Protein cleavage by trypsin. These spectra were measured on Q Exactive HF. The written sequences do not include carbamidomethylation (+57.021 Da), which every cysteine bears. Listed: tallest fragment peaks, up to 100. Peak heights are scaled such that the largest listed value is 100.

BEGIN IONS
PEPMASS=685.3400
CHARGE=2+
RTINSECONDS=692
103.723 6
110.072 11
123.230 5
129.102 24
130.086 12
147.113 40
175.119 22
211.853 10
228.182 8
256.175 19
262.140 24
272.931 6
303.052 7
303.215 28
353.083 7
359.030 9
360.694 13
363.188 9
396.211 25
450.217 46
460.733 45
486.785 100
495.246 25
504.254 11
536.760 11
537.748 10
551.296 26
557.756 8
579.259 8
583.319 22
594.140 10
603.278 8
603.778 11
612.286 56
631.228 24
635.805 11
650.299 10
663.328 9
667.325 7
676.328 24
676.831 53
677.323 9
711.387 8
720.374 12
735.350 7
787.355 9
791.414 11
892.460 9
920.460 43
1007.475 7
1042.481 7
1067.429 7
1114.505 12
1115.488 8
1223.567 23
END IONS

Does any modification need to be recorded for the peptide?
No.

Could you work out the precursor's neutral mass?
Evaluating 2 × (m/z − 1.00728) gives 1368.665 Da.

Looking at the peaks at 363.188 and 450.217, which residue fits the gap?
Peak-to-peak difference 87.029; matches serine (S), residue mass 87.032.

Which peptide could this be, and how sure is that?
- RVPTEHAESTDK [0.99]

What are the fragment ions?
mz,ion
110.072,H immonium
129.102,y(1)-H2O
130.086,y(1)-NH3
147.113,y(1)
228.182,a(2)
256.175,b(2)
262.140,y(2)
360.694,b(6) 2+
363.188,y(3)
396.211,b(7) 2+
450.217,y(4)
460.733,b(8) 2+
495.246,b(9)-H2O 2+
504.254,b(9) 2+
557.756,y(10) 2+
579.259,y(5)
583.319,b(5)
603.278,b(11)-H2O 2+
603.778,b(11)-NH3 2+
612.286,b(11) 2+
650.299,y(6)
676.328,precursor-H2O 2+
676.831,precursor-NH3 2+
720.374,b(6)
787.355,y(7)
791.414,b(7)
892.460,a(8)
920.460,b(8)
1007.475,b(9)
1114.505,y(10)
1223.567,b(11)

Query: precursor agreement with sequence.
The m/z should be 685.3390 in theory, so the error is +1.5 ppm.